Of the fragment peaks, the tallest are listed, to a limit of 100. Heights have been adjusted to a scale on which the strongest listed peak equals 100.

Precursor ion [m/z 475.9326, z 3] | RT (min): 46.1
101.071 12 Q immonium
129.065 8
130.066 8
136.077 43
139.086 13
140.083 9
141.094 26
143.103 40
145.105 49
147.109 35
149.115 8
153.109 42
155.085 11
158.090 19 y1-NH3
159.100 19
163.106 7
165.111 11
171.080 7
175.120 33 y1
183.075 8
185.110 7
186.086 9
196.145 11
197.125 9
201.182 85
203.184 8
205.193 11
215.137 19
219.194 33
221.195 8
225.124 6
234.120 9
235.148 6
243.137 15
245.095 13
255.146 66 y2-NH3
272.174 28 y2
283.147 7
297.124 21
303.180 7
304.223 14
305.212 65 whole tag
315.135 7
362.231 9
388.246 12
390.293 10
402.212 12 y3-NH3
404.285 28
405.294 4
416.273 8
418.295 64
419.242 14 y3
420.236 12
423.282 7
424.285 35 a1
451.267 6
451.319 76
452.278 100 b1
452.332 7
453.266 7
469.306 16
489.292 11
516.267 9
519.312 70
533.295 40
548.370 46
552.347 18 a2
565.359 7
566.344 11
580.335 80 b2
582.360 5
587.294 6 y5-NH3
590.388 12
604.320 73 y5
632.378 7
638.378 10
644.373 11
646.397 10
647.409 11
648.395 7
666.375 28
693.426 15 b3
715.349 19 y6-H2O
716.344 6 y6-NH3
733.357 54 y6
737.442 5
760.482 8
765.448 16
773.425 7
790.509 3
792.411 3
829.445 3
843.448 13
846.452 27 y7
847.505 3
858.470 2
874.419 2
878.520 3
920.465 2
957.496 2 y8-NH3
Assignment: [iTRAQ8plex]-FQIEANFPR, probability 0.99
Mods: an iTRAQ 8-plex tag on the N-terminus
Formula: C59[13C]7H100N17[15N]O17
Calculated mass: 1424.7719 Da
Error: +2.8 ppm
Matched intensity: 35%
Cleavages seen: 7 of 8
Protein match: FAS-associated factor 2 (FAF2, Q96CS3)
Neutral mass: 1424.776 Da

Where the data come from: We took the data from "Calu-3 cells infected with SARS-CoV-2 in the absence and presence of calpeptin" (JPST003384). Origin (species): Homo sapiens. Sample conditions: strain: Calu-3; material: cells. Protease for the digest: trypsin. The mass spectrometer was TripleTOF 5600.